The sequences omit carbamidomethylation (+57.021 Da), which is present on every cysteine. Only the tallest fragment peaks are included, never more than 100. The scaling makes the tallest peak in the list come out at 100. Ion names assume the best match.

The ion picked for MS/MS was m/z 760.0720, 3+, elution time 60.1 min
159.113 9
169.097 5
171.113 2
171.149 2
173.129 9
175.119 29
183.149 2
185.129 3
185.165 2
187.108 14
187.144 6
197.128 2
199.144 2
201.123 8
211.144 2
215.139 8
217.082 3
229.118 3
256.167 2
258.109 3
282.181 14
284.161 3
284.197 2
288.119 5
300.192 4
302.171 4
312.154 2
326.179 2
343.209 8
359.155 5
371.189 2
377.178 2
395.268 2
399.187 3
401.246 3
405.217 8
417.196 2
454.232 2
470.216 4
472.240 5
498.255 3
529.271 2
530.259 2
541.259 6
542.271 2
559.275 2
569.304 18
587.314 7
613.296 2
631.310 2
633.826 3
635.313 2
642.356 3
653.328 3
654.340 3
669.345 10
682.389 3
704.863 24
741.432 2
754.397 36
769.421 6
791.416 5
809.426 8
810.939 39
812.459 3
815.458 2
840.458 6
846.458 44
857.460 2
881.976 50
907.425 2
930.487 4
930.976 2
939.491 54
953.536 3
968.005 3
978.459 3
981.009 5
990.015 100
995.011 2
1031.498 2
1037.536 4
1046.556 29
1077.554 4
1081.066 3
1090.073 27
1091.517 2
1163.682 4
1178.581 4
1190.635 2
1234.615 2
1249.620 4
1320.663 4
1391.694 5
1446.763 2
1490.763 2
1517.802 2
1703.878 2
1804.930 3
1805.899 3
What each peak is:
175.12	y1 +R
377.18	y3 +SD
653.33	y5 +YI
809.43	y6 +R
405.22	y6++
498.26	y8++ +AD
633.83	y11++ +ASL
669.35	y12++ +A
704.86	y13++ +A
754.40	y14++ +V
810.94	y15++ +L
846.46	y16++ +A
881.98	y17++ +A
939.49	y18++ +D
990.02	y19++ +T
1046.56	y20++ +I
1090.07	y21++ +S
187.11	b2 +VS
300.19	b3 +I
635.31	y5-H2O
791.42	y6-H2O
907.43	y7-NH3
978.46	y8-NH3
1178.58	y10-NH3
1249.62	y11-NH3
1320.66	y12-NH3
1391.69	y13-NH3
1490.76	y14-NH3
930.49	y18-H2O++
930.98	y18-NH3++
981.01	y19-H2O++
1081.07	y21-H2O++
169.10	b2-H2O
282.18	b3-H2O
159.11	a2
171.11	int VA
173.13	int SI-CO
185.13	int AL
187.14	int IT-CO
197.13	int IT-H2O
201.12	int SI
215.14	int IT
217.08	int TD
256.17	int AAL
258.11	int DAA
284.16	int SIT-H2O
284.20	int ALV
288.12	int TDA
302.17	int SIT
359.16	int TDAA
417.20	int SITD
Best candidate: VSITDAALVAAASLADRYISDR, firm
PTMs: none
Chemical formula: C98H164N28O34
Monoisotopic mass: 2277.1965 Da
Precursor error: -1.0 ppm
Backbone bonds with an ion: 16 of 21
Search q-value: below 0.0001
Protein's organism: Frankia alni

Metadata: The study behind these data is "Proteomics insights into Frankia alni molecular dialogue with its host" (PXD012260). The sample originates from Frankia alni ACN14a. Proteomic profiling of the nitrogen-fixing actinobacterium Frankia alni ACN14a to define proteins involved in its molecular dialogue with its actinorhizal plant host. Proteolysis was carried out with trypsin. The peptides were measured on Q Exactive.